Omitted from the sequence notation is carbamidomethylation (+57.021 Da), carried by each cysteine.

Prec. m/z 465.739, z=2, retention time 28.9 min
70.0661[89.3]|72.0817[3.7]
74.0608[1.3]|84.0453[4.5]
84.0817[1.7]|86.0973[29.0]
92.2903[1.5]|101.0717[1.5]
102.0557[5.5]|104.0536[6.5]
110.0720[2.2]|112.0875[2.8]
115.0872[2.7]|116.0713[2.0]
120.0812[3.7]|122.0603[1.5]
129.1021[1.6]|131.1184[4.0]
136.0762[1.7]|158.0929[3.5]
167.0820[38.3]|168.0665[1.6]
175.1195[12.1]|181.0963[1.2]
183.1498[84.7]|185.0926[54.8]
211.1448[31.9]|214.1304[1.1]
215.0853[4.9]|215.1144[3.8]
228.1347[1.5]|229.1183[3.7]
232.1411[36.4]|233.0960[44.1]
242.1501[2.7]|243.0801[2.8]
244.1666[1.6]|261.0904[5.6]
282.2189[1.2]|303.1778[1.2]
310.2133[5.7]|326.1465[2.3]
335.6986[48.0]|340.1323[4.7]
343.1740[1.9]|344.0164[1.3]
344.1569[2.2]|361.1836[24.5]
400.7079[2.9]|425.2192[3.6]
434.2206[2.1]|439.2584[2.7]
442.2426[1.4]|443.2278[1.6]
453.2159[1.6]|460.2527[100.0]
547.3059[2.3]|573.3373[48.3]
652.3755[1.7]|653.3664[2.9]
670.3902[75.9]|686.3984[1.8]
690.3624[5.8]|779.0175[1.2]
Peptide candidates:
1. EMPIVEGR (99%)
Matched intensity: 81%; Order taken from the database: E1-M2
Identified fragments:
175.12,y1
232.14,y2
361.18,y3
460.25,y4
573.34,y5
670.39,y6
335.70,y6^2+
261.09,b2
158.09,y1-17
214.13,y2-18
215.11,y2-17
343.17,y3-18
344.16,y3-17
442.24,y4-18
443.23,y4-17
652.38,y6-18
653.37,y6-17
243.08,b2-18
340.13,b3-18
453.22,b4-18
102.06,a1
233.10,a2
183.15,int PI-28
211.14,int PI
229.12,int VE
310.21,int PIV
439.26,int PIVE
70.07,immonium P
72.08,immonium V
84.05,immonium E-18
86.10,immonium L/I
104.05,immonium M
112.09,immonium R-17

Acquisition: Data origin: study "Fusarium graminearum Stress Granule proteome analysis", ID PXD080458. Organism: Fusarium graminearum. The study characterises heat shock-induced stress granule-like structures in the wheat pathogen Fusarium graminearum, using purification followed by RNA-seq and proteomics. Proteins in the stress granule-enriched fraction were compared with whole-cell lysate under heat shock to find putative stress granule components, such as the mRNA export factor FgYra1. Sample conditions: extract: stress granule-enriched fraction. Digestion of the proteins employed trypsin. Instrument used: Q Exactive.